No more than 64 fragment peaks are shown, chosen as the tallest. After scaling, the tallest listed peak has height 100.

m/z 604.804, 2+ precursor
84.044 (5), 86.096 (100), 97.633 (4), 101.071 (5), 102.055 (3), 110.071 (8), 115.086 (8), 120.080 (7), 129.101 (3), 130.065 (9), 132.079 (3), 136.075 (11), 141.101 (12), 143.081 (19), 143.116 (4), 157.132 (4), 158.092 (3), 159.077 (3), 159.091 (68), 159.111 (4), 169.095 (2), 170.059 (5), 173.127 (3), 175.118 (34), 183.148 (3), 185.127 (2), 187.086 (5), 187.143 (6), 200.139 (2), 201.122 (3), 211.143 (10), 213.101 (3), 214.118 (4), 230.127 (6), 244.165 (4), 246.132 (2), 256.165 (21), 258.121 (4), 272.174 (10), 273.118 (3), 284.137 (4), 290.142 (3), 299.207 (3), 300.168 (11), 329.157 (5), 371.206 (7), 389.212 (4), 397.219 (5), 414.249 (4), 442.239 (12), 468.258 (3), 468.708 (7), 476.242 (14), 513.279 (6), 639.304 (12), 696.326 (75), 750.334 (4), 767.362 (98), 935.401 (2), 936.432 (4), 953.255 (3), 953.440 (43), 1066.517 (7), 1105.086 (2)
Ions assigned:
175.118	y1 +R
290.142	y2 +D
389.212	y3 +V
476.242	y4 +S
639.304	y5 +Y
696.326	y6 +G
767.362	y7 +A
953.440	y8 +W
1066.517	y9 +L
143.081	b2 +AA
256.165	b3 +L
442.239	b4 +W
513.279	b5 +A
158.092	y1-NH3
273.118	y2-NH3
750.334	y7-NH3
468.708	y8-NH3(2+)
115.086	a2
414.249	a4
157.132	AL-CO internal
185.127	AL internal
230.127	WA-CO internal
258.121	WA internal
272.174	LW-CO internal
300.168	LW internal
371.206	ALW internal
86.096	imm(L/I)
136.075	imm(Y)
159.091	imm(W)
Best candidate: AALWAGYSVDR
Reliability: very high
PTMs: none
Chemical formula: C55H81N15O16
Theoretical neutral mass: 1207.5986 Da
Intensity explained: 80%
Backbone bonds with an ion: 9 of 10
Source protein: Multifunctional protein CAD (CAD, P27708)
Protein positions: 815-825
Peptide ends: one end was not made by the enzyme
Stretches of unproven order: none

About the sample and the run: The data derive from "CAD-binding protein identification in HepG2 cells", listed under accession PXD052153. Material from Homo sapiens was analysed. The proteins underwent trypsin digestion. MS/MS on Q Exactive, fragmentation by HCD.